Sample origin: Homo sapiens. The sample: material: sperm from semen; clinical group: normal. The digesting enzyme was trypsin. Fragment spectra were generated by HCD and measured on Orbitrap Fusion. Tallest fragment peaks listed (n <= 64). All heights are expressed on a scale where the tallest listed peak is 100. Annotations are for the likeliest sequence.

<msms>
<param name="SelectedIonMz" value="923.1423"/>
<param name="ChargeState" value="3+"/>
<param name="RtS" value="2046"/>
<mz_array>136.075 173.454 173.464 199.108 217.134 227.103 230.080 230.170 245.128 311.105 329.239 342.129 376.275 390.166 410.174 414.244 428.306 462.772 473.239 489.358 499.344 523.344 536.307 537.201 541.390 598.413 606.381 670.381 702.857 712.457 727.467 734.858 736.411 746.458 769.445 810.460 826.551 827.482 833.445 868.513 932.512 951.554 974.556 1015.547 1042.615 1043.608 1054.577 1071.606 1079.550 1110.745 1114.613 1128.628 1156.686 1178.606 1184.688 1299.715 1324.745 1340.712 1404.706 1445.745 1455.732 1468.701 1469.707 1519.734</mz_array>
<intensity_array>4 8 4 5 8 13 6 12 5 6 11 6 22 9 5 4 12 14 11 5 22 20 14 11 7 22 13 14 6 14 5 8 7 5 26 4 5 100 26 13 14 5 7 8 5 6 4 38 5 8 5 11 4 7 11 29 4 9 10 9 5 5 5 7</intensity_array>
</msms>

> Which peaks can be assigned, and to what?
376.275: y1 +K[+229.1629]; 523.344: y2 +F; 670.381: y3 +M[+15.9949]; 833.445: y4 +Y; 932.512: y5 +V; 1079.550: y6 +M[+15.9949]; 1468.701: y9 +PEY; 734.858: y9(2+); 329.239: b1 +[+229.1629]-V; 428.306: b2 +V; 499.344: b3 +A; 598.413: b4 +V; 712.457: b5 +N; 827.482: b6 +D; 1071.606: b8 +PF; 1184.688: b9 +I; 1299.715: b10 +D; 606.381: y3-CH4SO; 769.445: y4-CH4SO; 868.513: y5-CH4SO; 1015.547: y6-CH4SO; 1178.606: y7-CH4SO; 1404.706: y9-CH4SO; 702.857: y9-CH4SO(2+); 1519.734: y10-CH4SO; 810.460: b6-NH3; 1054.577: b8-NH3; 1043.608: a8; 1156.686: a9; 199.108: PE-CO internal; 217.134: PF-CO internal; 227.103: PE internal; 245.128: PF internal; 311.105: YM[+15.9949] internal; 342.129: DPE internal; 390.166: PEY internal; 410.174: YM[+15.9949]V internal; 473.239: DPFI internal; 537.201: PEYM[+15.9949] internal; 136.075: immonium Y; 230.170: tag ion; 1469.707: y9 M+1

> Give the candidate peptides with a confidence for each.
[+229.1629]-VVAVNDPFIDPEYM[+15.9949]VYM[+15.9949]FK[+229.1629], 0.99

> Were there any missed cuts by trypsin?
Missed sites: 0.